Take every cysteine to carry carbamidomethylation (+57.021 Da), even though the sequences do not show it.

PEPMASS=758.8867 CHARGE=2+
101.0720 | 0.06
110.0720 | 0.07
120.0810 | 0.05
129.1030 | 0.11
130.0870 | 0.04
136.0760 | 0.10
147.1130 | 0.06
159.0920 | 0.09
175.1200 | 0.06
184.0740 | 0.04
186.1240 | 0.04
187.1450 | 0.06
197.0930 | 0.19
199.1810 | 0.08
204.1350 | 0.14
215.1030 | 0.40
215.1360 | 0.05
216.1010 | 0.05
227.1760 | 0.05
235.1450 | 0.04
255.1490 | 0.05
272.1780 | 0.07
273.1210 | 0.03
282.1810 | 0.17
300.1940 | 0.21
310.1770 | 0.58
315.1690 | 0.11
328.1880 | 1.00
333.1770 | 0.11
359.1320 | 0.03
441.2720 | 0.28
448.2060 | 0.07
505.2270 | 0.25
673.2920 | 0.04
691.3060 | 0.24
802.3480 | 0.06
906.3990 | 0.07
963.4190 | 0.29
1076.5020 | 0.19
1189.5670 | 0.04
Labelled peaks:
328.19 → b3
310.18 → b3-H2O
215.10 → b2
963.42 → y9
441.27 → b4
505.23 → y5
691.31 → y6
300.19 → a3
1076.50 → y10
197.09 → b2-H2O
204.14 → y2
129.10 → y1-H2O
315.17 → y3-H2O
333.18 → y3
159.09 → immonium W
199.18 → internal LI-CO
906.40 → y8
448.21 → y4
101.07 → immonium Q
147.11 → y1
227.18 → internal LI
130.09 → y1-NH3
186.12 → y2-H2O
673.29 → y6-H2O
273.12 → internal GSQ
Potential peptides: {"(ac)-ATLILGSQWGDEGK": "firm, 99%"}
Share of listed intensity explained: 83%
Bond coverage: 11 of 13
Protein match: Adenylosuccinate synthetase (NCU09789, Q7S604)
Residues: 2-15
Order taken from the database: A1-T2, S7-Q8

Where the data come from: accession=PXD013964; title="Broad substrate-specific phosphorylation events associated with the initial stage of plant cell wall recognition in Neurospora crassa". Taxon: Neurospora crassa. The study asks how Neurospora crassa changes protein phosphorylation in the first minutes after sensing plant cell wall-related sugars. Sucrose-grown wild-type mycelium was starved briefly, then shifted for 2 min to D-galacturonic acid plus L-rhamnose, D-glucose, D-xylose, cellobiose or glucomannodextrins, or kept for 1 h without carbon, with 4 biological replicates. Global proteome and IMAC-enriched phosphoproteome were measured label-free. The sample: strain: FGSC 2489; genotype: wild type; medium: Vogel's salts, pre-grown on 2% sucrose; treatment: cellobiose; dose: 0.5%; time: 2 minute. Enzyme used for proteolysis: trypsin. Spectra from Q Exactive.